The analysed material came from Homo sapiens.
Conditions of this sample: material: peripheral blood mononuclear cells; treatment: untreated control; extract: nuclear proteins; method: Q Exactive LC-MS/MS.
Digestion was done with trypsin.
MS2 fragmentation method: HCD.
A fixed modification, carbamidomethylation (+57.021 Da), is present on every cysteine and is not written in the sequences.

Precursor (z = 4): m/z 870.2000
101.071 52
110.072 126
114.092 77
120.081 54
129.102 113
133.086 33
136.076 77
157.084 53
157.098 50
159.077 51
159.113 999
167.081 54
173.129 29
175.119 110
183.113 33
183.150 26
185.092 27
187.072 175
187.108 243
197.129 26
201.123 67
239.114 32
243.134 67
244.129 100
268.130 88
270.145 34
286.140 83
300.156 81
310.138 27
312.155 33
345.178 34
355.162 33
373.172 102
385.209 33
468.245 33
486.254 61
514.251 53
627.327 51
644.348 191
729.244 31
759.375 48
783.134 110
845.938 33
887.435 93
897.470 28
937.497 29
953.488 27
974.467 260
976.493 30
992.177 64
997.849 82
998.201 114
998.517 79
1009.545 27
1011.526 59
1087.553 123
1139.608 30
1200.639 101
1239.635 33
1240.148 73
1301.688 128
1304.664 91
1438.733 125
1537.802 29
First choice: SVGELPSTVESLQ(deam)KVQEQVHTLLSQDQAQAAR (0.85); alternatively SVGELPSTVESLQKVQ(deam)EQVHTLLSQDQAQAAR (0.05); alternatively SVGELPSTVESLQKVQEQ(deam)VHTLLSQDQAQAAR (0.05)
The doubt is over which residue is modified.
Modifications: deamidation on Q13; Formula: C147H245N43O54; Precursor error: -1.1 ppm; Share of listed intensity explained: 79%; From protein: Cytoskeleton-associated protein 4 (CKAP4, Q07065); Residues: 492-523; Observed mass: 3476.771 Da
Identified fragments, assuming the first: 175.119 -> y1, 644.348 -> y6, 759.375 -> y7, 887.435 -> y8, 974.467 -> y9, 1087.553 -> y10, 1200.639 -> y11, 1301.688 -> y12, 1438.733 -> y13, 1537.802 -> y14, 1011.526 -> y18++, 1240.148 -> y22++, 1304.664 -> y23++, 187.108 -> b2, 244.129 -> b3, 373.172 -> b4, 486.254 -> b5, 627.327 -> y6-NH3, 953.488 -> y17-NH3++, 355.162 -> b4-H2O, 468.245 -> b5-H2O, 159.113 -> a2, 345.178 -> a4, 129.102 -> int VG-CO, 157.098 -> int VG, 159.077 -> int GE-CO, 167.081 -> int PS-H2O, 173.129 -> int TV-CO, 183.113 -> int TV-H2O, 185.092 -> int PS, 187.072 -> int GE, 201.123 -> int TV, 239.114 -> int HT, 243.134 -> int EL, 268.130 -> int VGE-H2O, 286.140 -> int VGE, 300.156 -> int GEL, 385.209 -> int PSTV, 514.251 -> int PSTVE, 101.071 -> imm. Q, 110.072 -> imm. H